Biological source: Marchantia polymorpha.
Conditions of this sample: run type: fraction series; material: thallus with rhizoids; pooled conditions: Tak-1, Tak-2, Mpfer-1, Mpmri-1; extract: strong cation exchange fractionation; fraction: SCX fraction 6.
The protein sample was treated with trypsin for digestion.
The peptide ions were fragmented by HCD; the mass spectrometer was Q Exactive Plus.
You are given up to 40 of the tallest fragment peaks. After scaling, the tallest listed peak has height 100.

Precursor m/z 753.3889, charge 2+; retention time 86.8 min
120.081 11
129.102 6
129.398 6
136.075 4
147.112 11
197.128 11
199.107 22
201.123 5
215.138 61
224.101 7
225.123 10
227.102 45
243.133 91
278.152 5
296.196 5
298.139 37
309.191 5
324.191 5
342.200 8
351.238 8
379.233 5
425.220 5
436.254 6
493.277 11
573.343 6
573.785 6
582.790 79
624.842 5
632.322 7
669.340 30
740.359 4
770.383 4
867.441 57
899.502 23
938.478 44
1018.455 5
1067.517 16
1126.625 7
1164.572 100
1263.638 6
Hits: {"EIVPEAPTPFFMK": 0.99}
PTMs: none
Formula: C72H108N14O19S
Matched intensity: 86%
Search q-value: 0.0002
Measured neutral mass: 1504.763 Da
Marked peaks:
* 1164.572 = y10
* 243.133 = b2
* 582.790 = y10^2
* 215.138 = a2
* 867.441 = y7
* 227.102 = PE internal
* 938.478 = y8
* 298.139 = PEA internal
* 669.340 = y5
* 199.107 = PT internal
* 1067.517 = y9
* 197.128 = VP internal
* 147.112 = y1
* 120.081 = imm(F)
* 225.123 = b2-18
* 342.200 = b3
* 632.322 = y11^2
* 1263.638 = y11
* 129.102 = y1-18
* 573.785 = y10-18^2
* 278.152 = y2
* 425.220 = y3
* 324.191 = b3-18
* 770.383 = y6